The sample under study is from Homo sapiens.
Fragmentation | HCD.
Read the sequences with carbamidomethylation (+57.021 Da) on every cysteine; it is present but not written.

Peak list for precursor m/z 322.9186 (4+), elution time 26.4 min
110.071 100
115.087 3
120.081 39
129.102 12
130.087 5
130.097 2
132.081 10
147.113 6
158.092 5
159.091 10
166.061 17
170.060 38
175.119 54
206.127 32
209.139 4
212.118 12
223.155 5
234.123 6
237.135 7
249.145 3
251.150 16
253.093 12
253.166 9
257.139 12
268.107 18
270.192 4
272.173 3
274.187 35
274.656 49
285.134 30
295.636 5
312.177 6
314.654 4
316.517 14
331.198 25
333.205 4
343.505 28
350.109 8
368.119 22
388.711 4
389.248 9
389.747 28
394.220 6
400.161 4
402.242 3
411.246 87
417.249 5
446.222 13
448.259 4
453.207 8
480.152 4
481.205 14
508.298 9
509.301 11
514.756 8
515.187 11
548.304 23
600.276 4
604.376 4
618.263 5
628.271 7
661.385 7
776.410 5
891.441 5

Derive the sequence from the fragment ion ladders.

Given a precursor m/z of 322.9186 and a charge of 4+, the neutral mass equals 1287.645 Da.

The y series goes from the C-terminus, and its starting value is water plus a proton (19.018):
y1 175.119: +156.101 = R
y2 274.187: +99.068 = V
y3 411.246: +137.059 = H
y4 548.304: +137.058 = H
y5 661.385: +113.081 = L/I
y6 776.410: +115.025 = D
y7 891.441: +115.031 = D
From the last y ion up to MH+: 397.21 = a gap (residues unknown)

Sequence with mass gaps: [397.21 Da]DDLHHVR. Any L could be I.

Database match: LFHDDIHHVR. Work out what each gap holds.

397.21 = LFH (calculated 397.211)
The peptide's calculated mass is 1287.647 Da.

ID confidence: 0.99
Peaks accounted for: Imm-H 110.071 | Imm-F 120.081 | y1-17 158.092 | y1 175.119 | y3^2+ 206.127 | internal HV-28 209.139 | internal IH-28 223.155 | internal HV 237.135 | internal IH 251.150 | internal HD 253.093 | internal FH-28 257.139 | y2 274.187 | y4^2+ 274.656 | internal FH 285.134 | y5^2+ 331.198 | y8^3+ 343.505 | internal HDD 368.119 | y6^2+ 388.711 | y3-17 394.220 | internal FHD 400.161 | y3 411.246 | y7^2+ 446.222 | internal HDDI 481.205 | y8^2+ 514.756 | internal FHDD 515.187 | y4 548.304 | a5 600.276 | b5 628.271 | y5 661.385 | y6 776.410 | y7 891.441